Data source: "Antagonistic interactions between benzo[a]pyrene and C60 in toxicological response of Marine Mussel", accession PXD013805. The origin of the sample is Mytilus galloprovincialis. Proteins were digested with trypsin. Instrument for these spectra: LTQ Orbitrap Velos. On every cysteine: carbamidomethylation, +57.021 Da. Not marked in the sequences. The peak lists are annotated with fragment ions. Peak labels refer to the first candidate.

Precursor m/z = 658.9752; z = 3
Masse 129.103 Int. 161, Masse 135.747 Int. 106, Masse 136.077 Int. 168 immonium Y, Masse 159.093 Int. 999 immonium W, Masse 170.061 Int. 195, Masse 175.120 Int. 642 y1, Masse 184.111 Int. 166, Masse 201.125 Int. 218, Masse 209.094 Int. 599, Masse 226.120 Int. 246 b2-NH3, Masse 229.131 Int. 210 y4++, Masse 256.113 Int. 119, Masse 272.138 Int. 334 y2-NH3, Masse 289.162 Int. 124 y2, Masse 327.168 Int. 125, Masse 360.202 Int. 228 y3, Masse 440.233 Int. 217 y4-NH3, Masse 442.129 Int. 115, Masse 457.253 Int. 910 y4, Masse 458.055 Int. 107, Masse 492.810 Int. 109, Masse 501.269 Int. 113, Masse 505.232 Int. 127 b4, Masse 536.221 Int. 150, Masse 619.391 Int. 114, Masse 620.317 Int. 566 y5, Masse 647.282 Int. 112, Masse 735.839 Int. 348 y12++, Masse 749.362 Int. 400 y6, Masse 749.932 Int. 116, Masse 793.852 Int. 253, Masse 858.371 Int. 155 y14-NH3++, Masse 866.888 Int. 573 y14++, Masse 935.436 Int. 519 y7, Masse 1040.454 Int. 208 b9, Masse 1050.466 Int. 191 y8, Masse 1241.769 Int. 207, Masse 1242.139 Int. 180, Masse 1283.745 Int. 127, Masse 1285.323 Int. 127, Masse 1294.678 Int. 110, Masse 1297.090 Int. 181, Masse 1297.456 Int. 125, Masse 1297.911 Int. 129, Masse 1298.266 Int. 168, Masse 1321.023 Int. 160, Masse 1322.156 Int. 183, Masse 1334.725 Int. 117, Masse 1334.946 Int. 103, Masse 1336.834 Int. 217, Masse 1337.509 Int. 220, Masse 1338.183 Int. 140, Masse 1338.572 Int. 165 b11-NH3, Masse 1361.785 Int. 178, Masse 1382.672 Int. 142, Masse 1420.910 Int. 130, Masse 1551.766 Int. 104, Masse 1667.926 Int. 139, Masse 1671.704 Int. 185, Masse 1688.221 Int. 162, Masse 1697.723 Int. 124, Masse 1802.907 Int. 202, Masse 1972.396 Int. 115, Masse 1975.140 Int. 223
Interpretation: NKFDGLDLDWEYPANR with a sodium ion in place of a proton (+21.982 Da) (unlocalised) 90%
Organism: Mytilus galloprovincialis
Measured neutral mass: 1973.904 Da